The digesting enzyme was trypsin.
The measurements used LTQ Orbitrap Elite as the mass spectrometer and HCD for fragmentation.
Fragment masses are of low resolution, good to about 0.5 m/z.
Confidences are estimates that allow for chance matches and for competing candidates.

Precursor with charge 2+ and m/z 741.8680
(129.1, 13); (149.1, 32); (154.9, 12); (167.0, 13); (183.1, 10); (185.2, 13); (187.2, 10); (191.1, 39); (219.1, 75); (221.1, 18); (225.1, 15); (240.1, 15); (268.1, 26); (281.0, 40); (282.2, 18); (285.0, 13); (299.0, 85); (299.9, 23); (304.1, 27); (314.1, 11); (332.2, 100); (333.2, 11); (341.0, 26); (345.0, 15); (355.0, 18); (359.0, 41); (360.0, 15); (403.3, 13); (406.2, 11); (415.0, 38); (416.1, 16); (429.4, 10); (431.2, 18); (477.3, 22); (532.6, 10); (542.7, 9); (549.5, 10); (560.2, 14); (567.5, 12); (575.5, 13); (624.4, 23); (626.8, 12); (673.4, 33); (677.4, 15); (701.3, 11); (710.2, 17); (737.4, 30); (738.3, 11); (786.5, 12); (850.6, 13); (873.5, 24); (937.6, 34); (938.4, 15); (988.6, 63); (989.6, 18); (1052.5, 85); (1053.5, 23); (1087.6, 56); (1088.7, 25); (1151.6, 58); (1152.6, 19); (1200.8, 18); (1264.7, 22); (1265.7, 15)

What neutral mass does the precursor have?
M = (m/z − 1.00728) × 2 = 1481.721 Da.

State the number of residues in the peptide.
14 residues in total.

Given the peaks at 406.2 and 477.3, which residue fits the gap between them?
Between the peaks lies a gap of 71.1, matching alanine (A), for which the residue mass is 71.0.

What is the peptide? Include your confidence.
M[Oxidation]ALVDSILM[Oxidation]ASGSR (prob. 99%)

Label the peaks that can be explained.
332.2 b3
1052.5 y10
219.1 b2
988.6 b9-H2O
1151.6 y11
191.1 a2
937.6 y9
737.4 y7
304.1 a3
1053.5 y10 13C
624.4 y6
1264.7 y12
477.3 y5
1152.6 y11 13C
989.6 b9-H2O 13C
431.2 b4
1265.7 y12 13C
938.4 y9 13C
403.3 a4
850.6 y8
314.1 b3-H2O
406.2 y4
738.3 y7 13C

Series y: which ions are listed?
y4, y5, y6, y7, y8, y9, y10, y11 and y12.

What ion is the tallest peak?
m/z 332.2: b3, the first 3 residues (MAL), charge 1+.

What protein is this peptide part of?
Chorismate synthase (aroC, B8I5M1, Ruminiclostridium cellulolyticum), residues 367 to 380.